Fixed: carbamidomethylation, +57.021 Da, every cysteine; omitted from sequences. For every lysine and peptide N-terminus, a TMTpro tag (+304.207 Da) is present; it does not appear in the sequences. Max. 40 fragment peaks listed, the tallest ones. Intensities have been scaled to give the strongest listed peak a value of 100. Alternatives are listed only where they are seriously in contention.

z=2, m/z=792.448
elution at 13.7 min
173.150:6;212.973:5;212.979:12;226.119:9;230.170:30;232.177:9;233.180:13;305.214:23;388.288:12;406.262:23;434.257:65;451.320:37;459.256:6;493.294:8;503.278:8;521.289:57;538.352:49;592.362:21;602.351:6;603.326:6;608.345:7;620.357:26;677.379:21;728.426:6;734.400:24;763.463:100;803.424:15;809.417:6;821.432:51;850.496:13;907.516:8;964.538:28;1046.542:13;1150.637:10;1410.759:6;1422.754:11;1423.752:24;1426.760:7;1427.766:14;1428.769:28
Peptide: ESVGGSPQSK
Certainty: 99%
Molecular formula: C55[13C]14H116N14[15N]4O23 | Observed mass: 1582.881 Da | Residues the ladder does not order: P7-Q8
Peak labels:
173.150:6 (n/a);212.973:5 (n/a);212.979:12 (n/a);226.119:9 (int. PQ);230.170:30 (n/a);232.177:9 (n/a);233.180:13 (n/a);305.214:23 (intact tag);388.288:12 (n/a);406.262:23 (a1);434.257:65 (b1);451.320:37 (y1);459.256:6 (n/a);493.294:8 (a2);503.278:8 (b2-H2O);521.289:57 (b2);538.352:49 (y2);592.362:21 (a3);602.351:6 (b3-H2O);603.326:6 (n/a);608.345:7 (n/a);620.357:26 (b3);677.379:21 (b4);728.426:6 (n/a);734.400:24 (b5);763.463:100 (y4);803.424:15 (b6-H2O);809.417:6 (n/a);821.432:51 (b6);850.496:13 (y5);907.516:8 (y6);964.538:28 (y7);1046.542:13 (b8);1150.637:10 (y9);1410.759:6 (n/a);1422.754:11 (n/a);1423.752:24 (n/a);1426.760:7 (n/a);1427.766:14 (n/a);1428.769:28 (n/a)

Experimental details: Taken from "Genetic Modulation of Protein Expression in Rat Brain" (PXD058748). The sample is from Rattus norvegicus. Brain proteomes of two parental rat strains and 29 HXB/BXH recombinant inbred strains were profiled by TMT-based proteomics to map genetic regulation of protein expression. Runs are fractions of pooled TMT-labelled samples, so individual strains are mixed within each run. Conditions of this sample: material: whole brain. The protease here was trypsin. The instrument in this experiment was Orbitrap Fusion; ions were fragmented by HCD.